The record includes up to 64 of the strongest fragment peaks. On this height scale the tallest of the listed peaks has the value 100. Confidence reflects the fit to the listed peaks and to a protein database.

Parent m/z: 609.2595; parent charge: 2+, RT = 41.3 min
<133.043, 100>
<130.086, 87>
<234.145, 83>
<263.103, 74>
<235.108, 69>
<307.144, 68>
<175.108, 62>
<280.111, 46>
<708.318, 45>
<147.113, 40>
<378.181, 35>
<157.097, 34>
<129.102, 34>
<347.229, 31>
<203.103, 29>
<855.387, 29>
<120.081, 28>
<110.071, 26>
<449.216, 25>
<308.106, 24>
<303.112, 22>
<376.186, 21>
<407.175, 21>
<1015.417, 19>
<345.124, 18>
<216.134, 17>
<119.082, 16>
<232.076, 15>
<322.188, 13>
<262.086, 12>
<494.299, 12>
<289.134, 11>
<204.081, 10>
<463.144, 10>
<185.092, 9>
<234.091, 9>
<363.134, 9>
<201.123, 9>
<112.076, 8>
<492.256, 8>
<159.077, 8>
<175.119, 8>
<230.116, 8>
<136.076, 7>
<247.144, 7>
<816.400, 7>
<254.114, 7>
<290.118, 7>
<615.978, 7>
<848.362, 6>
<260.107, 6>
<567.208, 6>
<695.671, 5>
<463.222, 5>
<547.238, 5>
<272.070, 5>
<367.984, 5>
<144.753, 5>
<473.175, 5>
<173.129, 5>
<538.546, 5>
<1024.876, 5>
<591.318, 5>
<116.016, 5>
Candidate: TTC[Carbamidomethyl]FVC[Carbamidomethyl]AAC[Carbamidomethyl]K, 99%
Modified residues: carbamidomethylation on C3, carbamidomethylation on C6 and carbamidomethylation on C9
Chemical formula: C49H80N14O16S3
Precursor error: +0.5 ppm
Backbone bonds with an ion: 7 of 9
Taxon: Homo sapiens
Observed mass: 1216.504 Da
Peaks accounted for:
120.081  Imm-F
129.102  y1-H2O
130.086  y1-NH3
133.043  Imm-C(cam)
147.113  y1
175.108  a2
185.092  b2-H2O
203.103  b2
289.134  y2-H2O
290.118  y2-NH3
303.112  int. C[Carbamidomethyl]AA
307.144  y2
345.124  b3-H2O
363.134  b3
378.181  y3
407.175  int. C[Carbamidomethyl]FV
449.216  y4
463.144  int. C[Carbamidomethyl]AAC[Carbamidomethyl]
567.208  int. C[Carbamidomethyl]FVC[Carbamidomethyl]
708.318  y6
855.387  y7
1015.417  y8

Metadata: The sample was taken from Homo sapiens. The sample: clinical group: histologically normal; time: adult; material: heart; extract: basic reversed-phase peptide fractionation; method: basic reversed-phase fractionation, LTQ Orbitrap Elite; fraction: 15. The fragmentation method was HCD.